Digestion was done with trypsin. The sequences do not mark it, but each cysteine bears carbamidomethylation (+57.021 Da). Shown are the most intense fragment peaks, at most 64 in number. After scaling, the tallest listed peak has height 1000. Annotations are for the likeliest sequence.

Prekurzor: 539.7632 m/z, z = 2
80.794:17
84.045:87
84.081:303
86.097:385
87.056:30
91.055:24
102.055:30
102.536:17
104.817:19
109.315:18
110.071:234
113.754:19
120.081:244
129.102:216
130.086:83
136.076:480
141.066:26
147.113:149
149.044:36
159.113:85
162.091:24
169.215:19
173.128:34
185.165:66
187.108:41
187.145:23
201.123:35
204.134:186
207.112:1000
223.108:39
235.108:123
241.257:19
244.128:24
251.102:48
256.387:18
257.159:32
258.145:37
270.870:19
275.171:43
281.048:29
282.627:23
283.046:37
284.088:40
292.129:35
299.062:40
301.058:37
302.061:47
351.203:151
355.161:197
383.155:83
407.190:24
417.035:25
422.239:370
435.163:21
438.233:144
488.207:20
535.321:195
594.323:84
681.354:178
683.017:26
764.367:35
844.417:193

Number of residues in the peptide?
9 amino acid residues.

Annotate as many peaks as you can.
147.113 = y1, 275.171 = y2, 438.233 = y3, 594.323 = y5, 681.354 = y6, 844.417 = y7, 235.108 = b2, 129.102 = y1-H2O, 130.086 = y1-NH3, 257.159 = y2-H2O, 258.145 = y2-NH3, 207.112 = a2, 223.108 = internal YS-CO, 244.128 = internal SGV, 251.102 = internal YS, 292.129 = internal YQ, 407.190 = internal YSGV, 84.045 = imm(Q-NH3), 84.081 = imm(K-NH3), 120.081 = imm(F), 136.076 = imm(Y)

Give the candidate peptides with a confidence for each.
SFYSGVYQK (prob. 0.99)

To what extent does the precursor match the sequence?
m/z calculated: 539.7638. Resulting error: -1.2 ppm.